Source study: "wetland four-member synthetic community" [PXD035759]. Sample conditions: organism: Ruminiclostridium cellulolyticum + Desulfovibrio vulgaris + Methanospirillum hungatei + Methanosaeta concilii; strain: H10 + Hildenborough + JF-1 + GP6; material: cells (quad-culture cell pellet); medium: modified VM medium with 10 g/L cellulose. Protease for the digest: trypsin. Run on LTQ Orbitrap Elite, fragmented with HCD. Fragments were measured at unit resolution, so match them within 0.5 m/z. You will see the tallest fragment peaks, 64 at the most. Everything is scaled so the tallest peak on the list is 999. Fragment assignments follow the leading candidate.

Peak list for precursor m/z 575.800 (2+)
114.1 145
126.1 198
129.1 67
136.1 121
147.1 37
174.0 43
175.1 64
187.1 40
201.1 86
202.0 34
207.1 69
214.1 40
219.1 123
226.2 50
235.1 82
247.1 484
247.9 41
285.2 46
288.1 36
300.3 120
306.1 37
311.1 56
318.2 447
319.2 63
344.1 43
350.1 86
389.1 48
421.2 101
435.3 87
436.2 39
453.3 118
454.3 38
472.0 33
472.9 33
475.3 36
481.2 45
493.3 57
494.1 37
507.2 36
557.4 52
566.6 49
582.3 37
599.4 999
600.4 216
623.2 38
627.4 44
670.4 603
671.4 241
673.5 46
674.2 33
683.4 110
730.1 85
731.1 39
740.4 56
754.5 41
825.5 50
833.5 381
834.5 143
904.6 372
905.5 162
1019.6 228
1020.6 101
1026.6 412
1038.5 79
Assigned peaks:
175.1  y1
288.1  y2
599.4  y5
300.3  y5(2+)
670.4  y6
833.5  y7
904.6  y8
1019.6  y9
247.1  b2
318.2  b3
481.2  b4
582.3  y5-NH3
219.1  a2
453.3  a4 or y8(2+)
136.1  immonium Y
600.4  y5+i
671.4  y6+i
834.5  y7+i
905.5  y8+i
1020.6  y9+i
Candidate sequences:
1) MDAYAPTLIR - firm
Cleavages seen: 7 of 9 | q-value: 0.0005 | Precursor neutral mass: 1149.585 Da